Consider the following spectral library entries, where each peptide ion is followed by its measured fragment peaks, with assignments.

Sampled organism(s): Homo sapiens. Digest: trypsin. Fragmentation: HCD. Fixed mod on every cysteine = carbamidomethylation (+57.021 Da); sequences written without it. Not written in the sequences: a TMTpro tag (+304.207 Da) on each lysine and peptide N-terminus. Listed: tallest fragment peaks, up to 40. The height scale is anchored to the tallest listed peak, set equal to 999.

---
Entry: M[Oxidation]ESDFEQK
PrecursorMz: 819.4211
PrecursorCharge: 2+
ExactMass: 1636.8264
mz_values: [230.171,232.178,233.181,276.218,305.215,388.253,388.289,451.321,463.285,517.295,579.380,708.422,719.353,744.404,778.920,783.352,787.422,812.410,855.488,866.422,970.513,995.464,1057.547,1059.462,1123.524,1186.585,1187.565,1269.631,1327.657,1394.693,1395.679,1400.694,1411.706,1412.700,1413.699,1416.709,1417.710,1418.714,1476.702,1482.721]
intensity_values: [226,76,123,76,219,81,72,317,67,105,229,155,364,261,58,108,999,69,309,132,85,242,131,59,162,105,58,99,56,55,82,66,160,404,540,251,330,407,80,60]
label: [null,null,null,null,"tag ion",null,null,"y1",null,"b2-CH4SO","y2","y3","b4-CH4SO",null,null,"b4","parent-CH4SO^2",null,"y4","b5-CH4SO","y5","b6-CH4SO","y6","b6","b7-CH4SO","y7",null,null,null,null,null,null,null,null,null,null,null,null,null,null]
Chance of being right: 0.99

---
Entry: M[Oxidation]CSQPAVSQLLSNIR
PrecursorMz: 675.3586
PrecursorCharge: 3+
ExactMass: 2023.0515
mz_values: [110.071,120.081,136.075,141.102,159.091,169.097,175.119,216.098,226.629,230.172,235.142,286.151,295.158,295.651,304.656,305.215,411.722,418.300,451.321,452.251,489.278,546.359,566.351,602.361,612.283,648.408,681.302,699.312,715.445,763.371,822.435,827.372,843.502,844.507,930.534,1029.604,1030.606,1101.645,1197.689,1198.696]
intensity_values: [465,470,346,495,256,742,618,352,374,205,220,221,197,315,218,377,191,296,665,805,398,389,174,536,296,374,171,232,437,369,198,864,229,246,999,360,466,188,552,837]
label: [null,null,null,"internal-PA-CO",null,"internal-PA","y1","internal-SQ",null,null,null,null,null,null,null,"tag ion",null,null,null,"b1","y4",null,null,"y5","b2",null,"b3-H2O","b3","y6","b4-CH4SO",null,"b4","y7","y7 isotope","y8","y9",null,null,"y11",null]
Chance of being right: 0.99